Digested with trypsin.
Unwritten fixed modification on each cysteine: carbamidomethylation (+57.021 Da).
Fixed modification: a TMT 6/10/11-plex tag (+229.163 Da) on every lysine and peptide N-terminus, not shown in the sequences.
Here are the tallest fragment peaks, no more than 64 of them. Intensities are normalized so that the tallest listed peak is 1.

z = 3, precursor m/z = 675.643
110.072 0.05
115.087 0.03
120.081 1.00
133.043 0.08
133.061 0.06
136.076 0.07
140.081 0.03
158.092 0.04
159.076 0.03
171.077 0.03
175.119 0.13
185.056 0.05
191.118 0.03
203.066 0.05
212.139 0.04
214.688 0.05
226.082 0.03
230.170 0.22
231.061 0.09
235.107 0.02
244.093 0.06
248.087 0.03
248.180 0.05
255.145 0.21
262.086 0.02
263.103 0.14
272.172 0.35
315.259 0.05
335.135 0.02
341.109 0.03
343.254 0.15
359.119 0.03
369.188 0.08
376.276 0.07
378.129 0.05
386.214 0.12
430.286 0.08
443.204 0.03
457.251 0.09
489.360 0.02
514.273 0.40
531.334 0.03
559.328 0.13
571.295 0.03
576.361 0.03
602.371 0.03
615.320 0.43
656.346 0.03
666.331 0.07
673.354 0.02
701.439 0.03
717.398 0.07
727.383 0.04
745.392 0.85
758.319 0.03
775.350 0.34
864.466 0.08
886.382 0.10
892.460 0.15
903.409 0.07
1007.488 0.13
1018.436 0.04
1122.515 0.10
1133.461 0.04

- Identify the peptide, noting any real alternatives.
  LSEDAFDDQCTGANPR
Assignment confidence: secure, 99%
Not ruled out: n/a

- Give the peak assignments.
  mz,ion
120.08,immonium F
133.04,immonium C(cam)
158.09,y1-NH3
159.08,int TG
175.12,y1
203.07,int DD-CO
230.17,intact tag
231.06,int DD
235.11,int FD-CO
244.09,int DQ
255.15,y2-NH3
262.09,int CT
263.10,int FD
272.17,y2
315.26,a1
343.25,b1
359.12,int DDQ
369.19,y3-NH3
378.13,int FDD
386.21,y3
430.29,b2
443.20,y8-H2O²⁺
457.25,y4
514.27,y5
531.33,a3
559.33,b3
615.32,y6
656.35,b4-H2O
717.40,a5
727.38,b5-H2O
745.39,b5
758.32,y7-NH3
775.35,y7
864.47,a6
886.38,y8-NH3
892.46,b6
903.41,y8
1007.49,b7
1018.44,y9
1122.52,b8
1133.46,y10

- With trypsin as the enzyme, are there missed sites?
  No missed sites.